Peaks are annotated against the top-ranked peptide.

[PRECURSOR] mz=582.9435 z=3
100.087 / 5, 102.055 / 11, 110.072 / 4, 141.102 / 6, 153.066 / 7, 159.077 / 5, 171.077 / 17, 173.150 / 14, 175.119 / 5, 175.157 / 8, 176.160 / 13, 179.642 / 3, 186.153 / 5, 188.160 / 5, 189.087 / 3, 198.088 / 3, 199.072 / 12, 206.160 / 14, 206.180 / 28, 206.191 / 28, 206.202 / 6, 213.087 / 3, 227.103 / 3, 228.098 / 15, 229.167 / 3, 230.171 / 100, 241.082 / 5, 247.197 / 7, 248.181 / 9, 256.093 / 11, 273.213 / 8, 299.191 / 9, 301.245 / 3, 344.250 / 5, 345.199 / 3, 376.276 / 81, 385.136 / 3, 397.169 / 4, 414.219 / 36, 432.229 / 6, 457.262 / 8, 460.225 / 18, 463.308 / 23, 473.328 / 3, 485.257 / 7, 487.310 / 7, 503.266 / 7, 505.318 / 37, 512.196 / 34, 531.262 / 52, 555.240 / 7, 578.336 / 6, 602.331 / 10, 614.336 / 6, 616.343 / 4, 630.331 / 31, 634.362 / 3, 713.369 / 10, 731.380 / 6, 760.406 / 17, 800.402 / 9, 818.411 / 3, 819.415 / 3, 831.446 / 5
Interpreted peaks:
y1 +K[TMT6plex]: 376.276
y2 +E: 505.318
y3 +E: 634.362
b1 +[TMT6plex]-D: 345.199
b2 +D: 460.225
b3 +A: 531.262
b4 +V: 630.331
b5 +T: 731.380
b6 +S: 818.411
y2-H2O: 487.310
y3-H2O: 616.343
y5-H3PO4: 760.406
y6-H3PO4: 831.446
b5-H2O: 713.369
b6-H2O: 800.402
a2: 432.229
a3: 503.266
a4: 602.331
E immonium: 102.055
whole tag: 230.171
b6 M+1: 819.415
Proposed peptides: {"[TMT6plex]-DDAVTSAGS[Phospho]EEK[TMT6plex]": "firm, 98%"}
Modifications: a TMT 6/10/11-plex tag on the N-terminus, phosphorylation on S9 and a TMT 6/10/11-plex tag on K12
Chemical formula: C63[13C]8H118N15[15N]2O31P
Theoretical neutral mass: 1745.8126 Da
Mass error: -2.3 ppm
Matched intensity: 51%
Neutral mass: 1745.809 Da
Order not fixed by the main ion series: A7-S9

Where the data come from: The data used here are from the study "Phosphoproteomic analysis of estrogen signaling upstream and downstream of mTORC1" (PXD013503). The sample was obtained from Homo sapiens. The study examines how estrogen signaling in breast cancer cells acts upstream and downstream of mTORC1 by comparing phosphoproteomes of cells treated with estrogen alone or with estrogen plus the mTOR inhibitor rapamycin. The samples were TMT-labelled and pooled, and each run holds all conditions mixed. Recorded for this sample: strain: MCF-7; material: cells; mixed conditions: estrogen; estrogen plus rapamycin. Which instrument? Q Exactive.